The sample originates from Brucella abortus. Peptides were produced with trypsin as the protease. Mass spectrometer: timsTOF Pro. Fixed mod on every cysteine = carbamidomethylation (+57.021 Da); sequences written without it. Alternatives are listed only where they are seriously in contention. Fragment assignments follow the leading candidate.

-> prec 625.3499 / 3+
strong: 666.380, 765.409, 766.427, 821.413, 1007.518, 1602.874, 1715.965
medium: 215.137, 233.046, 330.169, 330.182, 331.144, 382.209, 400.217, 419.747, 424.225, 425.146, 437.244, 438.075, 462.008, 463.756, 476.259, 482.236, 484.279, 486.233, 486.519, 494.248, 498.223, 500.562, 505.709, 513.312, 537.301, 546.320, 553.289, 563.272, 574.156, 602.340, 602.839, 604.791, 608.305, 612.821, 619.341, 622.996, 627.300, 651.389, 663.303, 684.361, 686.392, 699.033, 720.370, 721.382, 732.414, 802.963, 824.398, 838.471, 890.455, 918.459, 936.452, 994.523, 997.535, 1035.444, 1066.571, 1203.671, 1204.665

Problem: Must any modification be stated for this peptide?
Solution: No reportable modification.

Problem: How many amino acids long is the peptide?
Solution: The peptide has 17 residues.

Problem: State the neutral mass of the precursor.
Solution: The expression (m/z − 1.00728) × 3 evaluates to 1873.028 Da.

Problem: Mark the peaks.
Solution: 424.225 -> y3 | 537.301 -> y4 | 765.409 -> y6 | 1203.671 -> y10 | 602.340 -> y10^2+ | 666.380 -> y11^2+ | 766.427 -> y13^2+ | 1602.874 -> y14 | 1715.965 -> y15 | 612.821 -> b12^2+ | 619.341 -> p-18^3+ | 400.217 -> internal AAEK | 602.839 -> y10^2+ M+1 | 1204.665 -> y10 M+1

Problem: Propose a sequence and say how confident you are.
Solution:
1. SAIAAEKPIDIDIINYK 0.99